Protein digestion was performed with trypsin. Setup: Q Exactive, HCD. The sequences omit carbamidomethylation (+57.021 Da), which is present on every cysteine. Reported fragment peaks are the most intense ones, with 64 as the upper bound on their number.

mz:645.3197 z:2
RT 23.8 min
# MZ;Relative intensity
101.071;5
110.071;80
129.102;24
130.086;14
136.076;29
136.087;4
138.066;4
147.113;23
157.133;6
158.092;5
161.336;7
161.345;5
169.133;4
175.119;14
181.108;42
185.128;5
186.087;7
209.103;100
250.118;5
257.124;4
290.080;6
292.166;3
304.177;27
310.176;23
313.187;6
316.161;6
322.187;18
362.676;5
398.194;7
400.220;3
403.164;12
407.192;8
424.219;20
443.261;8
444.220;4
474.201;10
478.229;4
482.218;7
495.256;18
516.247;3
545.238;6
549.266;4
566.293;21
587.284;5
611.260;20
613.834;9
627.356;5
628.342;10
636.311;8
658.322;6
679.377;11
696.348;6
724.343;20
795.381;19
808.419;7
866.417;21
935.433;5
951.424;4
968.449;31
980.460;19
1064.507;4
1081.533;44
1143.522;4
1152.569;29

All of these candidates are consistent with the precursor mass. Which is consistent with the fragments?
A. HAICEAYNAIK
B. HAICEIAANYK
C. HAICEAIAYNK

B
For the b and y ions, the match counts are 11 for A, 21 for B and 16 for C.

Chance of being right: 0.99
Marked peaks:
147.113: y1+
310.176: y2+
424.219: y3+
495.256: y4+
566.293: y5+
679.377: y6+
808.419: y7+
968.449: y8+
1081.533: y9+
1152.569: y10+
209.103: b2+
322.187: b3+
482.218: b4+
611.260: b5+
724.343: b6+
362.676: b6++
795.381: b7+
398.194: b7++
866.417: b8+
980.460: b9+
1143.522: b10+
129.102: y1-H2O+
130.086: y1-NH3+
292.166: y2-H2O+
407.192: y3-NH3+
478.229: y4-NH3+
549.266: y5-NH3+
951.424: y8-NH3+
1064.507: y9-NH3+
304.177: b3-H2O+
181.108: a2+
696.348: a6+
636.311: precursor-H2O++
157.133: internal-AI-CO
158.092: internal-AN-CO
185.128: internal-AI
186.087: internal-AN
257.124: internal-AAN
290.080: internal-CE
403.164: internal-ICE
474.201: internal-AICE
516.247: internal-ICEI
110.071: H immonium
136.076: Y immonium